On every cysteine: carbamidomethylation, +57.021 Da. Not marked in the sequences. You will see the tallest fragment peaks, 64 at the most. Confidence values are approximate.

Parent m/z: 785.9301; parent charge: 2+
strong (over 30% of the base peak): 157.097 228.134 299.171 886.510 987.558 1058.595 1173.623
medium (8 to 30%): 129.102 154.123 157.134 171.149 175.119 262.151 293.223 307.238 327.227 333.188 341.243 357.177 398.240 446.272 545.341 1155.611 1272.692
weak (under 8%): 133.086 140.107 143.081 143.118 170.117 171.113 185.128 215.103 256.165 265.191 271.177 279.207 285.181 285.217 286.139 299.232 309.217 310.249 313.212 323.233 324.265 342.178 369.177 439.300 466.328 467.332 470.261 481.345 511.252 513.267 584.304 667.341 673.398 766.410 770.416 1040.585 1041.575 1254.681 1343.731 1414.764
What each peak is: {"228.134": "b2", "299.171": "b3", "1173.623": "y11", "987.558": "y9", "1058.595": "y10", "886.510": "y8", "157.097": "b1", "1272.692": "y12", "398.240": "b4", "333.188": "y3", "446.272": "y4", "262.151": "y2", "129.102": "a1", "1155.611": "y11-H2O", "357.177": "AAVD internal", "157.134": "LA-CO internal", "545.341": "y5", "175.119": "y1", "286.139": "AVD internal", "673.398": "y6", "667.341": "b7-H2O", "513.267": "b5", "143.118": "AV-CO internal", "1343.731": "y13", "185.128": "LA internal", "271.177": "a3", "584.304": "b6", "1414.764": "y14", "1254.681": "y12-H2O", "770.416": "y7-NH3", "766.410": "b8-H2O", "1040.585": "y10-H2O", "342.178": "VNQ internal", "143.081": "AA internal", "171.113": "AV internal", "1041.575": "y10-NH3", "215.103": "VD internal"}
Plausible peptides:
#1 [Carbamyl]-LAAVDATVNQVLASR 0.90
PTMs: carbamylation on the N-terminus | Molecular formula: C66H115N21O23 | Theoretical neutral mass: 1569.8475 Da | Share of listed intensity explained: 81% | Backbone bonds with an ion: 13 of 14 | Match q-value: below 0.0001 | Source protein: Protein disulfide-isomerase A6 (Pdia6, Q922R8) | Protein positions: 217-231 | Taxon: Mus musculus | Precursor neutral mass: 1569.846 Da | Residues whose order the peaks leave open: V8-N9

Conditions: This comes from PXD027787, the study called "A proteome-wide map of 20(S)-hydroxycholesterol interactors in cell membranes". The sample was sourced from Mus musculus. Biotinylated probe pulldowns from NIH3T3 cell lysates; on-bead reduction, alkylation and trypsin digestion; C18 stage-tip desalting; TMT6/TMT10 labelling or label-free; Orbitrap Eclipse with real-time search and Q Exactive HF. Recorded for this sample: strain: NIH3T3; material: cell lysate; extract: biotinylated 20(S)-hydroxycholesterol probe pulldown. Cleavage enzyme: trypsin. Fragmented using HCD.